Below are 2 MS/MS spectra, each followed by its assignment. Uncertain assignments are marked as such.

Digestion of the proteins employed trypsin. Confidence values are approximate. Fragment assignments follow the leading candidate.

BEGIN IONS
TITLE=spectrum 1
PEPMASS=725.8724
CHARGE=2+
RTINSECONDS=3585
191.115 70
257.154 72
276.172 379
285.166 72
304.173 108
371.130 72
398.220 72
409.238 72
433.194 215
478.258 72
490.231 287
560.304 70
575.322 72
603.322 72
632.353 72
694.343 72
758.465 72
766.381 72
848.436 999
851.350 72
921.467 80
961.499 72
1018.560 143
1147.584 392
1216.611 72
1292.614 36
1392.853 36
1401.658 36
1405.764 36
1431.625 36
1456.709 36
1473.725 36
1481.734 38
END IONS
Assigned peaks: 490.231: y4; 603.322: y5 +L; 848.436: b9; 961.499: b10 +L
Top candidate: ALGFTLGMGLEADR
Confidence: 55%
Alternative assignments: M(ox)GTRQTKGSLAER - 20%; another sequence or form - 25%
The fragments do not clearly separate these candidates.

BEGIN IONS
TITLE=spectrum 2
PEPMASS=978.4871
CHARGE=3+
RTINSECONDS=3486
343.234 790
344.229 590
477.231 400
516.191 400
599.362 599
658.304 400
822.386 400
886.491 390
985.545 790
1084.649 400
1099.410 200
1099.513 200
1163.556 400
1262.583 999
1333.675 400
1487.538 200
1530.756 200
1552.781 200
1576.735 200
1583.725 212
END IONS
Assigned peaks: 343.234: y3 +PVK; 599.362: y6 +GAQ; 886.491: y9 +GMV; 985.545: y10 +V; 1084.649: y11 +V; 1163.556: b10; 1262.583: b11 +V; 1333.675: b12 +A; 1583.725: y16-NH3; 658.304: b12-H2O²⁺
Top candidate: SYLNAHGSFWVAESGDQVVGMVGAQPVK
Confidence: 90%